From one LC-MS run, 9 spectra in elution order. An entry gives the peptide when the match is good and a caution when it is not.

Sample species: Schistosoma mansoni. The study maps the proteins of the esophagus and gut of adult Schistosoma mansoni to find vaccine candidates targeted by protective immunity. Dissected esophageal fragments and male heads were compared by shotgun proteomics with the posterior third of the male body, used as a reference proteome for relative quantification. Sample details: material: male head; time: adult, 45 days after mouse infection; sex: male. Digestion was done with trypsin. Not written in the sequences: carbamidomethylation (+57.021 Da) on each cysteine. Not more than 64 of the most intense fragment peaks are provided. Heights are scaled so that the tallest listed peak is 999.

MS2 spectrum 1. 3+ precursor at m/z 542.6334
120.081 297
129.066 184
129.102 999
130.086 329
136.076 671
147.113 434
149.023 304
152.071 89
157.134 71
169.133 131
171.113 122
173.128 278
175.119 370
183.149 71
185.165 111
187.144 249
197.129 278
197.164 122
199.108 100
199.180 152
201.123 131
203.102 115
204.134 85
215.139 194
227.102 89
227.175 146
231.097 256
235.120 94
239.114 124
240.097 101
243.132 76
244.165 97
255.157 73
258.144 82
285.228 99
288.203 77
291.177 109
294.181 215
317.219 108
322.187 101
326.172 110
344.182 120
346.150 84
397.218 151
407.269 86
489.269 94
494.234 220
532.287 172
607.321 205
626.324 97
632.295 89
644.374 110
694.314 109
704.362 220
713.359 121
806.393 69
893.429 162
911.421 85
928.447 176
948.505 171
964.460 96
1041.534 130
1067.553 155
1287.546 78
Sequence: KLTEIINTSHENVK
Probability: 90%
Alternative assignments: n/a
Chemical formula: C70H120N20O24; Source protein: Glycerol-3-phosphate dehydrogenase [NAD(+)] (C4Q5J8); Protein positions: 49-62
Labelled peaks:
129.102	y1-H2O
130.086	y1-NH3
147.113	y1
489.269	y4
626.324	y5
713.359	y6
911.421	y8-NH3
928.447	y8
1041.534	y9

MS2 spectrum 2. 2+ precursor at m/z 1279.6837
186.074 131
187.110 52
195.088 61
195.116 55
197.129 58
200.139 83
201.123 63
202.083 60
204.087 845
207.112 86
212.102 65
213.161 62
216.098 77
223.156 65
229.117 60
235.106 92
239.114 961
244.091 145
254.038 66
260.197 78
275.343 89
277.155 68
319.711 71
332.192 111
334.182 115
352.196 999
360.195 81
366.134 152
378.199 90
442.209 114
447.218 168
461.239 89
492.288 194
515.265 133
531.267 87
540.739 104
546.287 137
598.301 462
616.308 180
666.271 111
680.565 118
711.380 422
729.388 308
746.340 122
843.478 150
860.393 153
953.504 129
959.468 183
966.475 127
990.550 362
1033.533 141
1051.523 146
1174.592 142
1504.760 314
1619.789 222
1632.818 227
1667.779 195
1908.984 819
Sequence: THLYTLIVNPNNKYEVLVDNAK
Probability: 90%
Alternative assignments: n/a
Chemical formula: C116H184N30O35
Labelled peaks:
200.139	y2-H2O
201.123	y2-NH3
239.114	b2
332.192	y3
352.196	b3
378.199	internal LYT
447.218	y4
515.265	b4
546.287	y5
598.301	b5-H2O
616.308	b5
711.380	b6-H2O
729.388	b6
746.340	internal PNNKYE

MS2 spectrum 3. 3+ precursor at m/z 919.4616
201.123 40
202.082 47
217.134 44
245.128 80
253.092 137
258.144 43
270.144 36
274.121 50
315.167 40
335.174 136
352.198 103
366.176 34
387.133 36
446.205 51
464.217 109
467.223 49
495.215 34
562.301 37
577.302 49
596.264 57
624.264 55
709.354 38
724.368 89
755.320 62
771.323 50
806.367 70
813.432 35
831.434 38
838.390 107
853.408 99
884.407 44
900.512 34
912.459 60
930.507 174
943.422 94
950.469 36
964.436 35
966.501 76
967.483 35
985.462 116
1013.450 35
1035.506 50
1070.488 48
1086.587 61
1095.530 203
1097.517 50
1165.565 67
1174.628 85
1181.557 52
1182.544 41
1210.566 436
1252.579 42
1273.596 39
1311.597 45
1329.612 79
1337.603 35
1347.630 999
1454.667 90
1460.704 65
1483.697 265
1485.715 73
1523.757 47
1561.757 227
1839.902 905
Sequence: KVGYNPATVPFVPISGWHGDNMIEK
Probability: 90%
Alternative assignments: n/a
Chemical formula: C127H190N32O35S
Labelled peaks:
258.144	y2-H2O
366.176	y6-H2O 2+
562.301	b5
806.367	y7
813.432	b8-H2O
831.434	b8
930.507	b9
943.422	y8
967.483	b18-NH3 2+
1174.628	b11
1483.697	y13

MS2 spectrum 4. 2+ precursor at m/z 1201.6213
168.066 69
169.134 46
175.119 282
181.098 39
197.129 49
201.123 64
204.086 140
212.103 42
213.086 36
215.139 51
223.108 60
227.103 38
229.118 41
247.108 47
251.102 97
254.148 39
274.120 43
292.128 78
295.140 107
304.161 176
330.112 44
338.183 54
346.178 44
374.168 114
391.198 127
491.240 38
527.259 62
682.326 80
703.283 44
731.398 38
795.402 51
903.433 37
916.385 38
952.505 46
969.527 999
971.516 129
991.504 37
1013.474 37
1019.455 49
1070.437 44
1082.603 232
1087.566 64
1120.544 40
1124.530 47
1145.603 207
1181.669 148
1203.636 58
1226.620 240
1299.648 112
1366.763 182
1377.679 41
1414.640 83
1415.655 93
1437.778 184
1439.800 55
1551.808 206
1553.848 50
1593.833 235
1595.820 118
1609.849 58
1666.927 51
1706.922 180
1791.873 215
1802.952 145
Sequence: QYVMDTLNAGQVIPGYGHAVLR
Probability: 90%
Alternative assignments: n/a
Chemical formula: C107H168N30O31S; Source protein: Citrate synthase (A0A3Q0KVH9); Protein positions: 331-352
Labelled peaks:
175.119	y1
197.129	internal TL-H2O
215.139	internal TL
274.120	b2-H2O
292.128	b2
374.168	b3-NH3
391.198	b3
952.505	y9-NH3
969.527	y9
1019.455	b9-NH3
1082.603	y10
1181.669	y11
1366.763	y13
1437.778	y14
1551.808	y15

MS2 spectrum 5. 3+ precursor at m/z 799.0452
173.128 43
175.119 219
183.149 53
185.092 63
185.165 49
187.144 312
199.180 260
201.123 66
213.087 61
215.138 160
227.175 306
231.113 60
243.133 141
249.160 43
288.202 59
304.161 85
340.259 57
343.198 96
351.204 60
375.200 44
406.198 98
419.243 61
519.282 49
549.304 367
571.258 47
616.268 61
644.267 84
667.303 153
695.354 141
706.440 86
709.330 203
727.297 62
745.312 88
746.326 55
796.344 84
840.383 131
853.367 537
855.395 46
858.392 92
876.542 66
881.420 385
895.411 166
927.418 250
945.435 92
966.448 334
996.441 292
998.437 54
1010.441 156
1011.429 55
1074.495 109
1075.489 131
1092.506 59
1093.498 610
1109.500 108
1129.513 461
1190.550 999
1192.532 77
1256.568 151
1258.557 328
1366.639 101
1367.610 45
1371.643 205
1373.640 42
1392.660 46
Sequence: FETEHTISFIPPDGEFELMR
Probability: 99%
Alternative assignments: n/a
Chemical formula: C109H159N25O34S
Labelled peaks:
175.119	y1
419.243	y3
616.268	a5
644.267	b5
695.354	y5
727.297	b6-H2O
745.312	b6
840.383	b7-H2O
858.392	b7
881.420	y7
927.418	b8-H2O
945.435	b8
996.441	y8
1074.495	b9-H2O
1075.489	y9-H2O
1092.506	b9
1093.498	y9
1190.550	y10

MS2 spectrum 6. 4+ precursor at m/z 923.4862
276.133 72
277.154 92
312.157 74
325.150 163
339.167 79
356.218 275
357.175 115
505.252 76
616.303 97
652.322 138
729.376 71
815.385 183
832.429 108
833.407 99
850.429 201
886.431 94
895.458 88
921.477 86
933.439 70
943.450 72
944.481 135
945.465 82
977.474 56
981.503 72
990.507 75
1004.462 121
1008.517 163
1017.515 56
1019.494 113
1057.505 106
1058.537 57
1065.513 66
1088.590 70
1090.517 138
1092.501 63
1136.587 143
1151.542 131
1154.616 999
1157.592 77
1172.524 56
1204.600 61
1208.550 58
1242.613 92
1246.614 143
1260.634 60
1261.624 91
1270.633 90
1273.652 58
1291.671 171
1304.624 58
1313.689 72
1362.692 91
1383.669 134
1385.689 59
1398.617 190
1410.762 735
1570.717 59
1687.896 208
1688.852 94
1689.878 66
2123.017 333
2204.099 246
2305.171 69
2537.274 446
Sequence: IIEINLDTLEPHVNGPFTPDLAHPISQLSSHASK
Probability: 90%
Alternative assignments: n/a
Chemical formula: C165H260N44O52; Source protein: Aconitate hydratase, mitochondrial (A0A3Q0KGR3); Protein positions: 331-364
Labelled peaks:
339.167	internal EIN-H2O
356.218	b3
357.175	internal EIN
505.252	internal PHVNG
616.303	y6
729.376	y7
944.481	y9
1008.517	y19-NH3 2+
1136.587	y11-H2O
1154.616	b10
1260.634	b23-NH3 2+
1273.652	y12-H2O
1291.671	y12
1362.692	y13
1687.896	y16
2204.099	y21
2537.274	b23

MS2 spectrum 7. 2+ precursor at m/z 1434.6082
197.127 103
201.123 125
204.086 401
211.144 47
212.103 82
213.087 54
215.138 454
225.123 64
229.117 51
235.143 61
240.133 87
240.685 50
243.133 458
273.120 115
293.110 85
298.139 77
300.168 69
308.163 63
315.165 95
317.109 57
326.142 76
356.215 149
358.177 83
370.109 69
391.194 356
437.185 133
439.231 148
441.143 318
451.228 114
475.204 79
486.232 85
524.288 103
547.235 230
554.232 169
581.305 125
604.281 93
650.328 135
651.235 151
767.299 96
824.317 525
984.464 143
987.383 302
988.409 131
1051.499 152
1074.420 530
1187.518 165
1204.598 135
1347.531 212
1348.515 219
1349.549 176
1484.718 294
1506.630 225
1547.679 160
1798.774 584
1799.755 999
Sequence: EIIWGYEDPLM(ox)SACLSYGTCDTDR
Probability: 90%
Alternative assignments: n/a
Chemical formula: C122H182N30O44S3; Source protein: CD36-like class B scavenger receptor (A0A3Q0KCC0); Protein positions: 175-198
Labelled peaks:
215.138	a2
225.123	b2-H2O
243.133	b2
273.120	y2-NH3
356.215	b3
358.177	internal PLM(ox)
391.194	y3
524.288	b4-H2O
581.305	b5-H2O
767.299	y6
824.317	y7
987.383	y8
1074.420	y9
1187.518	y10
1347.531	y11
1798.774	y16-CH4SO

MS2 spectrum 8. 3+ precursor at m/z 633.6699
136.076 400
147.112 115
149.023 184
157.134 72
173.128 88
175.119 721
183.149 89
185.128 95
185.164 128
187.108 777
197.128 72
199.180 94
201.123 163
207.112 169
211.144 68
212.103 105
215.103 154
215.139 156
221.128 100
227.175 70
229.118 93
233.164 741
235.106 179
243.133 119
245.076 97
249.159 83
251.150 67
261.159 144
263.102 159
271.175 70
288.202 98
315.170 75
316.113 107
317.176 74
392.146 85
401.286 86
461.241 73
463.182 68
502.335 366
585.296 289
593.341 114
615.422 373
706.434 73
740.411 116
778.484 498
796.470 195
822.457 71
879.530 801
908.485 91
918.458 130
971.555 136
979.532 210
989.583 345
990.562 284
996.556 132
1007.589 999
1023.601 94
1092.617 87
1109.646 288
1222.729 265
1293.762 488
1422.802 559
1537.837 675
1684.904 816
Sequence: DVFDEAILAALRPPTDR
Probability: 99%
Alternative assignments: n/a
Chemical formula: C84H135N23O27
Labelled peaks:
175.119	y1
187.108	a2
215.103	b2
316.113	internal DEA
392.146	internal FDE
463.182	internal FDEA
585.296	y5
908.485	y8-NH3
979.532	y9-NH3
996.556	y9
1092.617	y10-NH3
1109.646	y10
1222.729	y11
1293.762	y12
1422.802	y13
1537.837	y14
1684.904	y15
Likely co-fragmented peptide: FIQTYLTLLR (2+), giving b2 261.159, y2 288.202, y3 401.286, y4 502.335, y5 615.422, y6 778.484, y7 879.530, y8 1007.589

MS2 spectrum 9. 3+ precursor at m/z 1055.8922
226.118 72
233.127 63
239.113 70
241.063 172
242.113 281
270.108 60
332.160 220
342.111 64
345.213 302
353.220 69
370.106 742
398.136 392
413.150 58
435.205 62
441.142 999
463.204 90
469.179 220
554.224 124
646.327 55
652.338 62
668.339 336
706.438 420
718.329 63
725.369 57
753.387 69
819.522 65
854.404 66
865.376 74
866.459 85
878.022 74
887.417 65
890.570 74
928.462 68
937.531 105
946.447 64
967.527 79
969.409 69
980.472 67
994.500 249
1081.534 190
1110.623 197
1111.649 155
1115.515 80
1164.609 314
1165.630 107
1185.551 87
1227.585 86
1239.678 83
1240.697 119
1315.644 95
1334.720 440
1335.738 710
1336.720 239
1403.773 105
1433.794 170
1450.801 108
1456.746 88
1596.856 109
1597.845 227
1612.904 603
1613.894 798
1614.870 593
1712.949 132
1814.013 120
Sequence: TTGIVLDSGDGVTHTVPIYEGYALPHAILR
Probability: 60%
Alternative assignments: none of these (prob. 40%)
Labelled peaks:
242.113	b3-H2O
345.213	y6-NH3 2+
668.339	b14-H2O 2+
706.438	y6
819.522	y7
890.570	y8
1110.623	y10
1239.678	y11
1612.904	y14
1613.894	y14 13C